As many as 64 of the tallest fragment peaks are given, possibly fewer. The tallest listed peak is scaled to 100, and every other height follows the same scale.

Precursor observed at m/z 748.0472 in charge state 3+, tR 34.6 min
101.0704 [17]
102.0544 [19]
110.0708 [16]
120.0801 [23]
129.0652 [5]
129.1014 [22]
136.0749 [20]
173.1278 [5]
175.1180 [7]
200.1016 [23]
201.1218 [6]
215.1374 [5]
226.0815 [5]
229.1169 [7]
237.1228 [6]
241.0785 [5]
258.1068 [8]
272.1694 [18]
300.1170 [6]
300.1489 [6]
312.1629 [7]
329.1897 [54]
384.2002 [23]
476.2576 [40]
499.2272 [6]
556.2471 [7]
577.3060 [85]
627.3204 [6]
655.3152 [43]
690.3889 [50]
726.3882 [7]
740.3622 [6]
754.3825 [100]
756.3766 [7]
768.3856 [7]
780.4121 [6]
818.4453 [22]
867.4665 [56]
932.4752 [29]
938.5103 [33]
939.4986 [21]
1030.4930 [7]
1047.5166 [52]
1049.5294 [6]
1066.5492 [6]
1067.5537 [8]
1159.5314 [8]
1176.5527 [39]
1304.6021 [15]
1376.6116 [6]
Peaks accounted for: 175.1180 y1, 272.1694 y2, 329.1897 y3, 476.2576 y4, 577.3060 y5, 690.3889 y6, 818.4453 y7, 1047.5166 y9, 1176.5527 y10, 1304.6021 y11, 384.2002 b3, 499.2272 b4, 556.2471 b5, 655.3152 b6, 754.3825 b7, 867.4665 b8, 938.5103 b9, 312.1629 y3-NH3, 1030.4930 y9-NH3, 1159.5314 y10-NH3, 1049.5294 b10-NH3, 627.3204 a6, 726.3882 a7, 200.1016 int AQ, 215.1374 int LT, 258.1068 int QE, 101.0704 immonium Q, 102.0544 immonium E, 110.0708 immonium H, 120.0801 immonium F
Best candidate: VFHN[+0.9840]GVVIAQEDNQLTFGPR (prob. 98%)
Mods: deamidation on N4 | Formula: C100H152N28O31 | Precursor error: +0.9 ppm | Intensity explained: 81% | Cleavages seen: 16 of 19 | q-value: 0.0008 | Protein's organism: Vibrio cholerae | Order not fixed by the main ion series: V1-H3, D12-N13

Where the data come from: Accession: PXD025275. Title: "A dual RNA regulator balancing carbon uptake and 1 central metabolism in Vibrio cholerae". Sample organism: Vibrio cholerae O1 biovar El Tor str. N16961. Sample details: material: cell lysate immunoprecipitate; genotype: wild type with empty vector control; treatment: anti-FLAG pull-down; medium: LB; time: mid-log phase. Proteins were proteolysed with trypsin. MS instrument: Q Exactive Plus | fragmentation: HCD.